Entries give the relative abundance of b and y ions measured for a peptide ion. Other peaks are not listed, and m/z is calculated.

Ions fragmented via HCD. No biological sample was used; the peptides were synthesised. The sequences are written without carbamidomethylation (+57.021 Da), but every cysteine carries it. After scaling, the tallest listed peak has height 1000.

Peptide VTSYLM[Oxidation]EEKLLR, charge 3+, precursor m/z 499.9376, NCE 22
649.345 = 1000 [y10(2+)]
699.869 = 410 [y11(2+)]
201.123 = 160 [b2]
605.829 = 90 [y9(2+)]
524.297 = 70 [y8(2+)]
467.755 = 10 [y7(2+)]

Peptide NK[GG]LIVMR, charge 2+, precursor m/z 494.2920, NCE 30
631.396 = 1000 [y5]
518.312 = 520 [y4]
405.228 = 320 [y3]
357.188 = 230 [b2]
437.271 = 170 [y6(2+)]
175.119 = 130 [y1]
306.159 = 120 [y2]
470.272 = 110 [b3]
873.534 = 90 [y6]
583.356 = 30 [b4]
682.425 = 20 [b5]

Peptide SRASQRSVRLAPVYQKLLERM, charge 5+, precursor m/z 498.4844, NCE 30
524.630 = 1000 [b14(3+)]
548.286 = 990 [y4]
567.317 = 950 [b15(3+)]
661.370 = 670 [y5]
610.015 = 650 [b16(3+)]
470.276 = 550 [b13(3+)]
435.202 = 260 [y3]
789.465 = 150 [y6]
786.442 = 100 [b14(2+)]
404.902 = 90 [b11(3+)]
150.058 = 80 [y1]
704.910 = 80 [b13(2+)]
331.189 = 70 [y5(2+)]
395.236 = 70 [y6(2+)]
571.331 = 70 [b10(2+)]
696.402 = 70 [y17(3+)]
638.858 = 50 [y10(2+)]
306.159 = 40 [y2]
437.253 = 40 [b12(3+)]
850.471 = 40 [b15(2+)]
343.528 = 30 [b9(3+)]
647.710 = 30 [b17(3+)]
343.688 = 20 [b6(2+)]
540.797 = 20 [y8(2+)]
244.140 = 10 [b2]
274.647 = 10 [y4(2+)]
381.223 = 10 [b10(3+)]

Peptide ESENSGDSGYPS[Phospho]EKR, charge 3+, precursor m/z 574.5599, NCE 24
588.240 = 1000 [y10(2+)]
631.756 = 930 [y11(2+)]
688.778 = 510 [y12(2+)]
348.657 = 450 [y5(2+)]
696.308 = 400 [y5]
502.216 = 270 [y8(2+)]
559.729 = 250 [y9(2+)]
753.299 = 190 [y13(2+)]
430.189 = 180 [y6(2+)]
458.700 = 100 [y7(2+)]
217.082 = 90 [b2]
175.119 = 80 [y1]

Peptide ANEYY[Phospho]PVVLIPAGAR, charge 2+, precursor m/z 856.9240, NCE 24
992.625 = 1000 [y10]
471.267 = 930 [y5]
721.223 = 390 [b5]
1242.581 = 270 [b10]
584.352 = 210 [y6]
697.436 = 210 [y7]
1235.655 = 200 [y11]
1129.497 = 150 [b9]
699.863 = 140 [y12(2+)]
315.130 = 110 [b3]
796.504 = 110 [y8]
478.193 = 100 [b4]
1016.412 = 100 [b8]
764.384 = 70 [y13(2+)]
1398.718 = 60 [y12]
186.087 = 40 [b2]
175.119 = 20 [y1]
303.178 = 20 [y3]
496.816 = 20 [y10(2+)]
618.331 = 20 [y11(2+)]
917.344 = 20 [b7]

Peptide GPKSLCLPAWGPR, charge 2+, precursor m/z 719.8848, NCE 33
1156.593 = 1000 [y10]
683.362 = 790 [y6]
956.477 = 750 [y8]
1069.561 = 520 [y9]
155.081 = 350 [b2]
796.446 = 330 [y7]
283.176 = 280 [b3]
370.208 = 200 [b4]
1284.688 = 200 [y11]
175.119 = 180 [y1]
643.323 = 170 [b6]
756.407 = 170 [b7]
642.848 = 150 [y11(2+)]
483.293 = 140 [b5]
329.193 = 110 [y3]
691.374 = 100 [y12(2+)]
515.273 = 60 [y4]
586.310 = 50 [y5]
272.172 = 30 [y2]
1110.576 = 20 [b10]
1167.598 = 20 [b11]
584.303 = 10 [b11(2+)]

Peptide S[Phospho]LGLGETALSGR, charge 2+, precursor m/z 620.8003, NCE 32
790.405 = 1000 [y8]
903.489 = 460 [y9]
604.341 = 320 [y6]
960.511 = 310 [y10]
338.111 = 210 [b3]
733.384 = 190 [y7]
281.090 = 180 [b2]
503.294 = 130 [y5]
432.257 = 120 [y4]
319.172 = 110 [y3]
175.119 = 90 [y1]
232.140 = 40 [y2]
452.248 = 30 [y9(2+)]

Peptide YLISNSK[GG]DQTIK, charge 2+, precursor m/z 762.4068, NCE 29
1134.575 = 1000 [y9]
277.155 = 950 [b2]
1247.659 = 420 [y10]
624.333 = 300 [y10(2+)]
1047.543 = 270 [y8]
933.500 = 250 [y7]
567.791 = 190 [y9(2+)]
604.330 = 150 [y5]
147.113 = 120 [y1]
489.303 = 110 [y4]
846.468 = 110 [y6]
390.239 = 90 [b3]
524.275 = 80 [y8(2+)]
680.875 = 70 [y11(2+)]
260.197 = 60 [y2]
361.245 = 60 [y3]
467.254 = 40 [y7(2+)]
477.271 = 30 [b4]
1035.510 = 20 [b8]
1360.743 = 20 [y11]
591.314 = 10 [b5]
678.346 = 10 [b6]